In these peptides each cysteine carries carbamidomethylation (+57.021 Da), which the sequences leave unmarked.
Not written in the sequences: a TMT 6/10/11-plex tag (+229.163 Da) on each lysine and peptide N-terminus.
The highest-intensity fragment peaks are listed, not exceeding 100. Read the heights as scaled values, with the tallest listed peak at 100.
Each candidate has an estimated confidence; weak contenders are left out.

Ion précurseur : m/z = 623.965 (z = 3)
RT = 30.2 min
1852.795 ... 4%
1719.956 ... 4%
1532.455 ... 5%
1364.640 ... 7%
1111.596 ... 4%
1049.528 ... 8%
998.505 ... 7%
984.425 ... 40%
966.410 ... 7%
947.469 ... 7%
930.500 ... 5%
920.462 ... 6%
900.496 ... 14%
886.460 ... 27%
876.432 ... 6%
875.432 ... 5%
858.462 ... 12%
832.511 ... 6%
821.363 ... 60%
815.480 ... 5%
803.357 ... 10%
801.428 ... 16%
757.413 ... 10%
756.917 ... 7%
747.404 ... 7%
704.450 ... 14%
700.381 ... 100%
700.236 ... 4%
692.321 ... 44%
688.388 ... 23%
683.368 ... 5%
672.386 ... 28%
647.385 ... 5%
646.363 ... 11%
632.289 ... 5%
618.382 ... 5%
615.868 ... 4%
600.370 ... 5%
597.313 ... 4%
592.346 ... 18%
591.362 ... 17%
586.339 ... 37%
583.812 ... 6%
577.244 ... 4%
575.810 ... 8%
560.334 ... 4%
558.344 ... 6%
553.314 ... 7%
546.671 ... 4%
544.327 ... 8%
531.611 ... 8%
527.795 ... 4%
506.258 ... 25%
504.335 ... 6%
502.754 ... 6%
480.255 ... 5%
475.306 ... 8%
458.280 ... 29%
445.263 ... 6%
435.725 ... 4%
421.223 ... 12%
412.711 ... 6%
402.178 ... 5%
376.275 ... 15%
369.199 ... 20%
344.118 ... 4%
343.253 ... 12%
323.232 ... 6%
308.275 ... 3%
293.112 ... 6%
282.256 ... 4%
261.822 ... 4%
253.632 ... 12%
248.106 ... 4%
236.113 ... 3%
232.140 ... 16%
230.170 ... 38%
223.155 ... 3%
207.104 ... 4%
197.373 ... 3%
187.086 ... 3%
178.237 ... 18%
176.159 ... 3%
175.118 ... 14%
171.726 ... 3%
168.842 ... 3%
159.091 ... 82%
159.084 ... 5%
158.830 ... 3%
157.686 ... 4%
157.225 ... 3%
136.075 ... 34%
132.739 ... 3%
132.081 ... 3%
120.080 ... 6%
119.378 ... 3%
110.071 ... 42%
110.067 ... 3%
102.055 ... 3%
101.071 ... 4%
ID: IDQNWYEGEHHGR - 99%
Mods: only the fixed ones
Elemental formula: C79[13C]4H117N24[15N]O25
Calculated monoisotopic mass: 1868.8757 Da
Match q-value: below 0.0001
Residues whose order the peaks leave open: G8-E9
Interpreted peaks: 101.07 (imm Q), 102.06 (imm E), 110.07 (imm H), 136.08 (imm Y), 159.09 (imm W), 175.12 (y1), 230.17 (tag ion), 232.14 (y2), 253.63 (y4++), 293.11 (internal-YE), 343.25 (b1), 369.20 (y3), 402.18 (y7-H2O++), 458.28 (b2), 506.26 (y4), 558.34 (a3), 577.24 (y9-NH3++), 586.34 (b3), 672.39 (a4), 692.32 (y6), 700.38 (b4), 803.36 (y7-H2O), 821.36 (y7), 858.46 (a5), 886.46 (b5), 966.41 (y8-H2O), 984.43 (y8), 1049.53 (b6), 1364.64 (b9)

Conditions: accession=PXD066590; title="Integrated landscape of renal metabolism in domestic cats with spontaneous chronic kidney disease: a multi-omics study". The sample was obtained from Felis catus. Peptides were produced with trypsin as the protease. Analysis was carried out on Orbitrap Fusion Lumos.